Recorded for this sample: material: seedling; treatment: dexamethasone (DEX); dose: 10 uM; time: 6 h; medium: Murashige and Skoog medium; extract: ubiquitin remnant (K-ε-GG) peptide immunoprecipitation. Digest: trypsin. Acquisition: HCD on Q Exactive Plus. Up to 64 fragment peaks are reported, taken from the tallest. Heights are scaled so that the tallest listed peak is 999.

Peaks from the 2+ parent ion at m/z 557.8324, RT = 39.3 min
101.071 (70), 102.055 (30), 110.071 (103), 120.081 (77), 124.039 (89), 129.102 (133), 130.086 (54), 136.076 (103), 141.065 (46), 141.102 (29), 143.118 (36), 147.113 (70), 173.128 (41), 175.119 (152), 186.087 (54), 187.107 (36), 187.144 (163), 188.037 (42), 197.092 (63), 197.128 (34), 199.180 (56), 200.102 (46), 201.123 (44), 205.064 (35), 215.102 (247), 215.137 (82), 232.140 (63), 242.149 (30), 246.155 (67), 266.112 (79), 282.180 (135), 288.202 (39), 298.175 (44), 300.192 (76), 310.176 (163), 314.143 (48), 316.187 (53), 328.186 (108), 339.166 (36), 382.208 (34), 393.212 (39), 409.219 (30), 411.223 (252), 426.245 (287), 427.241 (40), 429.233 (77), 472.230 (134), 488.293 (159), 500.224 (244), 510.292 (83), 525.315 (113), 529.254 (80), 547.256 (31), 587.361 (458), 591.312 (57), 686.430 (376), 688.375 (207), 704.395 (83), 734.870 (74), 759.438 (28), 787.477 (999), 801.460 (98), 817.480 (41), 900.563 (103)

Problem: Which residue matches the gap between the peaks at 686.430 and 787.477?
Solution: For a gap of 101.047, the match is threonine (T), with residue mass 101.048.

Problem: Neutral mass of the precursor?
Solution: By the relation M = (m/z − 1.00728) × 2, M is 1113.650 Da.

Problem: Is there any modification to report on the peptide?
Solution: Reportable modification: yes; acetylation on the N-terminus and a diglycine remnant of ubiquitin on K7.

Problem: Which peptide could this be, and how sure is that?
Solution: [Acetyl]-ATITVVK[GG]AR
Match probability: 99%

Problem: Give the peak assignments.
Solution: {"y6": 787.477, "y4": 587.361, "y5": 686.430, "b4-H2O": 411.223, "b2": 215.102, "int(TI-CO)": 187.144, "b3-H2O": 310.176, "y3": 488.293, "y1": 175.119, "b3": 328.186, "y7": 900.563, "b5-H2O": 510.292, "int(TI)": 215.137, "b4": 429.233, "a3": 300.192, "y2": 246.155, "b2-H2O": 197.092, "int(TIT)": 316.187, "int(TV)": 201.123, "int(TIT-H2O)": 298.175, "int(TV-CO)": 173.128, "a2": 187.107, "int(TI-H2O)": 197.128}

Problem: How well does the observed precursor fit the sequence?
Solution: The calculated m/z equals 557.8326; accordingly, the error equals -0.3 ppm.

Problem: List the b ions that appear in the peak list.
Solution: b2, b3 and b4.

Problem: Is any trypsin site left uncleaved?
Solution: Zero missed sites.